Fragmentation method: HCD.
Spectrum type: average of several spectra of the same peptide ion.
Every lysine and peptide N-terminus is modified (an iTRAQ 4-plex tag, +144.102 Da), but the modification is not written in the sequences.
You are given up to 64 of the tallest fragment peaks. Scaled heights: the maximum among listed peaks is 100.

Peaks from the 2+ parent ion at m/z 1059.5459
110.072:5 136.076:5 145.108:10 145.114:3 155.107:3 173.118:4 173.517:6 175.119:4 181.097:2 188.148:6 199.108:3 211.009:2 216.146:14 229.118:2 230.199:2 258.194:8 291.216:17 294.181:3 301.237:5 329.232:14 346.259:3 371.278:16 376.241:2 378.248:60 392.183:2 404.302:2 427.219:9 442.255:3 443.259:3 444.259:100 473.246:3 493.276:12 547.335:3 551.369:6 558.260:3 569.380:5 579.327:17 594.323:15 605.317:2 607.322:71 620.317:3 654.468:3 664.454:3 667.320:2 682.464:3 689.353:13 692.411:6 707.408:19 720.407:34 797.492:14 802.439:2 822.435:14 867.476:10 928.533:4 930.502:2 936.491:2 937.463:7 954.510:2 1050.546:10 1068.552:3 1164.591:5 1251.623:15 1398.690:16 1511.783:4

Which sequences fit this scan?
1. AIDYIFSNLDDLTDSK - almost certain

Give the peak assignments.
b3 (444.259); b4 (607.322); y2 (378.248); b5 (720.407); y5 (707.408); y1 (291.216); a4 (579.327); y11 (1398.690); y4 (594.323); y10 (1251.623); y6 (822.435); b2 (329.232); b1 (216.146); y3 (493.276); intact tag (145.108); y8 (1050.546); b6 (867.476); y7 (937.463); a5 (692.411); y9 (1164.591); Y immonium (136.076); a2 (301.237); y12 (1511.783); b8 (1068.552); int. ID (229.118); b7 (954.510); int. IDY (392.183); b7-H2O (936.491)

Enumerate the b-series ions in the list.
b1, b2, b3, b4, b5, b6, b7 and b8.

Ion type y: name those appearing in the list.
y1, y2, y3, y4, y5, y6, y7, y8, y9, y10, y11 and y12.